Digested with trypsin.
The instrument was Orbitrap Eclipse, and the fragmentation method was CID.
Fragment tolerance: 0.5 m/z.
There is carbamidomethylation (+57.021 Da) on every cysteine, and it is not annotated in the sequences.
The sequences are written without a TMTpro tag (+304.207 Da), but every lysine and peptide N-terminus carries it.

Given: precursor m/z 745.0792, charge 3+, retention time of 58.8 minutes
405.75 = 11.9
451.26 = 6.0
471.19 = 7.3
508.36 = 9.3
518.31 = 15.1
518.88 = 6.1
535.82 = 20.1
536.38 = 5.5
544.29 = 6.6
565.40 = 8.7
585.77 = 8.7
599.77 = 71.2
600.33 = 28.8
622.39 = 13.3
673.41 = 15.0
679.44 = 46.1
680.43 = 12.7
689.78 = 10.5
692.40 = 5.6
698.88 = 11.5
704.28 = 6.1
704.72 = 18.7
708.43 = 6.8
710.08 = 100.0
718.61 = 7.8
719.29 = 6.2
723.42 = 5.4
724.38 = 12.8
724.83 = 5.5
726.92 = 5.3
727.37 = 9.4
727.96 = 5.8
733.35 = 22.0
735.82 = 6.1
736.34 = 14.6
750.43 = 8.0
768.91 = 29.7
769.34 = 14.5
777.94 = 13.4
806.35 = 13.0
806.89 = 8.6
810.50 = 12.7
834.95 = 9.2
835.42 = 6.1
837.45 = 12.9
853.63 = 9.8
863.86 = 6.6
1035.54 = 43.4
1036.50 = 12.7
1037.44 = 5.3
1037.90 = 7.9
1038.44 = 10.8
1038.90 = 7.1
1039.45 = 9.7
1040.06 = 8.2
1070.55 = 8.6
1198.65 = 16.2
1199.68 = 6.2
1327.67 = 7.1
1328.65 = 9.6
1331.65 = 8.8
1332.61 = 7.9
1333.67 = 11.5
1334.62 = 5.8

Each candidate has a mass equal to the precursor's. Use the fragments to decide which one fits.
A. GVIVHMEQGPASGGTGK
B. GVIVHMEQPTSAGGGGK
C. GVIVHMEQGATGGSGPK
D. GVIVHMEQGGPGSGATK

B. b and y ions with a match: 14 for A, 22 for B, 13 for C and 13 for D.

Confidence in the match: near certain, 99%
Peak assignments: b5^2 at 405.75; y1 at 451.26; b6^2 at 471.19; y2 at 508.36; y9^2 at 518.31; b7^2 at 535.82; y3 at 565.40; b8^2 at 599.77; y4 at 622.39; b4 at 673.41; y5 at 679.44; y5 13C at 680.43; b10^2 at 698.88; b11-18^2 or y6-17 at 733.35; y6 at 750.43; b12-18^2 at 768.91; b12^2 at 777.94; b13^2 at 806.35; b5 at 810.50; b14^2 at 834.95; y7 at 837.45; y9 at 1035.54; y9 13C at 1036.50; b7 at 1070.55; b8 at 1198.65; b8 13C at 1199.68